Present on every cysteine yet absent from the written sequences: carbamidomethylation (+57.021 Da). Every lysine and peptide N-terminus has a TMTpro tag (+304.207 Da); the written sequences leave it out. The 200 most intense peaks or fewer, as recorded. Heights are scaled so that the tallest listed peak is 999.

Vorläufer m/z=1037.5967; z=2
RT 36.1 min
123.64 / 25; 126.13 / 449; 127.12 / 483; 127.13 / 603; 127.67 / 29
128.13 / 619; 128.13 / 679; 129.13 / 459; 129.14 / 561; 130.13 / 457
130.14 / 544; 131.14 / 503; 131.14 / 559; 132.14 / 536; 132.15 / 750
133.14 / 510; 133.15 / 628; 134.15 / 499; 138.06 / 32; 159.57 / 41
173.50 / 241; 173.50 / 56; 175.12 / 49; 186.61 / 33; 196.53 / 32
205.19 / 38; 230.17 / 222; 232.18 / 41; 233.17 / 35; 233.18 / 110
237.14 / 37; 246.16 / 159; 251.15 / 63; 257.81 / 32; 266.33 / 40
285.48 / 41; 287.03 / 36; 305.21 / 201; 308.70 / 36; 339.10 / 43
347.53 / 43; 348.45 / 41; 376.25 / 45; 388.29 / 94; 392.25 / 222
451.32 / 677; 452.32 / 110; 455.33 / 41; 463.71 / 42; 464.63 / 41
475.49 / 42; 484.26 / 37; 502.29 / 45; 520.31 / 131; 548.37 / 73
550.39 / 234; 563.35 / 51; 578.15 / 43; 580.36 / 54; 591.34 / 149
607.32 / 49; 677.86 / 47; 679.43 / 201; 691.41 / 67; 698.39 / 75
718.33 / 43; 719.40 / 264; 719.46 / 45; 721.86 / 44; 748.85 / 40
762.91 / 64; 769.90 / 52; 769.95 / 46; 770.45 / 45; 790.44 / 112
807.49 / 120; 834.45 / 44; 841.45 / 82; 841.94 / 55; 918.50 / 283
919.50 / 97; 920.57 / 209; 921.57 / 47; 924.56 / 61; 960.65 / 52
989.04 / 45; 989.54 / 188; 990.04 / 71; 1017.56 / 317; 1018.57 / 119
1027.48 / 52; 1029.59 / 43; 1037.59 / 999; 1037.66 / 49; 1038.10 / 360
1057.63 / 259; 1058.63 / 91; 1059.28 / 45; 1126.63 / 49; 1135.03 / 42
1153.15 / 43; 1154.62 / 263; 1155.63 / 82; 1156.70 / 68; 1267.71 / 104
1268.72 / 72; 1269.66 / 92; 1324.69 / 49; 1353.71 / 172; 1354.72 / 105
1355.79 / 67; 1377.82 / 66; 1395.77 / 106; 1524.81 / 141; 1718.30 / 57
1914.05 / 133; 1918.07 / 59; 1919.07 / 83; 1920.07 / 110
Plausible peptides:
* SQAQAQVHLQEVK: near certain, 99%
Calculated mass: 2073.1828 Da; Intensity explained: 79%; Species: Rattus norvegicus; Measured neutral mass: 2073.179 Da
Interpreted peaks:
y1	451.32
y2	550.39
y3	679.43
y4	807.49
y5	920.57
y6	1057.63
y7	1156.70
y9	1355.79
b1	392.25
b2	520.31
b3	591.34
b4	719.40
b5	790.44
b6	918.50
b7	1017.56
b8	1154.62
b9	1267.71
b10	1395.77
b10^2	698.39
b11	1524.81
b11^2	762.91
b2-H2O	502.29
a3	563.35
a4	691.41
a8	1126.63
p^2	1037.59
int VH	237.14
int HL	251.15
intact tag	305.21
reporter ion	126.13
reporter ion	127.12
reporter ion	127.13
reporter ion	128.13
reporter ion	128.13
reporter ion	129.13
reporter ion	129.14
reporter ion	130.13
reporter ion	130.14
reporter ion	131.14
reporter ion	131.14
reporter ion	132.14
reporter ion	132.15
reporter ion	133.14
reporter ion	133.15
reporter ion	134.15
y1 M+1	452.32
b6 M+1	919.50
y5 M+1	921.57
b7 M+1	1018.57
p^2 M+1	1038.10
y6 M+1	1058.63
b8 M+1	1155.63
b9 M+1	1268.72

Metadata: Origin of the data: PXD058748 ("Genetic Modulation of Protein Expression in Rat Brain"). Sample organism: Rattus norvegicus. The sample: material: whole brain. Proteins were cut into peptides with trypsin. Mass spectrometer Orbitrap Fusion, fragmentation HCD.